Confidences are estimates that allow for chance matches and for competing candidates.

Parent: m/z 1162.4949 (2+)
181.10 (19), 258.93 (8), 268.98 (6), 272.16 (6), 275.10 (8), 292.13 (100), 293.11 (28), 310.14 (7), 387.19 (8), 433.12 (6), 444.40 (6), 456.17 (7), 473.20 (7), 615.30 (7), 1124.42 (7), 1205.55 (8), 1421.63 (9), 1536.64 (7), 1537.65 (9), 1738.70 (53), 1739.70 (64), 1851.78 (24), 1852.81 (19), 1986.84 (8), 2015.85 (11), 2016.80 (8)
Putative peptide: SALDEVFGRDDTDDSDIYQY
Confidence in the match: 90%
Modifications: none; Formula: C99H142N24O41; Bond coverage: 9 of 19; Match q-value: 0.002; Precursor neutral mass: 2322.975 Da; Stretches of unproven order: S1-L3, E5-V6, F7-D11, T12-D13, S15-D16, Q19-Y20
Interpreted peaks: 272.16 b3 | 292.13 y2-18 | 293.11 y2-17 | 310.14 y2 | 387.19 b4 | 433.12 int. DDSD | 456.17 y3-17 | 473.20 y3 | 615.30 b6 | 1205.55 b11 | 1421.63 b13 | 1536.64 b14 | 1537.65 b14 isotope | 1738.70 b16 | 1739.70 b16 isotope | 1851.78 b17

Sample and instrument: The sample analysed here came from Saccharomyces cerevisiae. The sample: material: whole cell lysate, affinity pulldown eluate; medium: YPD; time: mid-exponential phase. Cleavage enzyme: trypsin. Spectra were acquired on Q Exactive.